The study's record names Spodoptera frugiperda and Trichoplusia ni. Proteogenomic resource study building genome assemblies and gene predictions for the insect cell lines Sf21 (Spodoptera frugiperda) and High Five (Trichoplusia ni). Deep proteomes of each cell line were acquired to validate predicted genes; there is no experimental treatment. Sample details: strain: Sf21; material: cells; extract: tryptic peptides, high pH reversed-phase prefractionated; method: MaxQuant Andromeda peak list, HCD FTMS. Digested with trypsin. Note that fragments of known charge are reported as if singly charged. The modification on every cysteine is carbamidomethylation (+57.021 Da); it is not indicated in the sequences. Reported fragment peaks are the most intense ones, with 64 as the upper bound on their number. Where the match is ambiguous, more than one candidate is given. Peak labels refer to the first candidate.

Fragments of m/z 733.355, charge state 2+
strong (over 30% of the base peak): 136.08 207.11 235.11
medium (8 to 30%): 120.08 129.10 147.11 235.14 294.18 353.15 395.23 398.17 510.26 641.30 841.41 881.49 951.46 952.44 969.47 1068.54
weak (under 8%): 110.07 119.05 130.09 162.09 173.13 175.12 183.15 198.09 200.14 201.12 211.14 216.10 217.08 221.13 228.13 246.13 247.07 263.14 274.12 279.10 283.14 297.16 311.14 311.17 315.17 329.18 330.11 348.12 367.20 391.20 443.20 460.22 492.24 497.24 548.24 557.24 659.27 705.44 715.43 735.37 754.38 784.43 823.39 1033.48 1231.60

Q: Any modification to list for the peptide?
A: Negative.

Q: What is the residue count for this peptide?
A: 12 residues.

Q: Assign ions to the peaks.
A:
120.08,imm F
129.10,y1-H2O
130.09,y1-NH3
136.08,imm Y
147.11,y1
173.13,internal SI-CO
198.09,internal QS-H2O
200.14,internal VQ-CO
201.12,internal SI
207.11,a2
216.10,internal QS
217.08,internal DT
228.13,internal VQ
235.11,b2
235.14,internal YV-CO
247.07,internal MD
263.14,internal YV
283.14,internal FY-CO
294.18,y2
297.16,internal VQS-H2O
311.14,internal FY
311.17,internal QSI-H2O
315.17,internal VQS
329.18,internal QSI
330.11,internal MDT-H2O
348.12,internal MDT
391.20,internal YVQ
395.23,y3
398.17,b3
460.22,internal QSIM
492.24,y4-H2O
497.24,b4
510.26,y4
641.30,y5
754.38,y6
841.41,y7
951.46,y8-H2O
952.44,y8-NH3
969.47,y8
1068.54,y9
1231.60,y10

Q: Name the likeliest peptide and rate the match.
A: SFYVQSIMDTFK (prob. 99%)

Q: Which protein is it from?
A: SFRICE_020105 (SFRICE_020105, A0A2H1VFA6, Spodoptera frugiperda), residues 434 to 445 (shared; other genes: 1).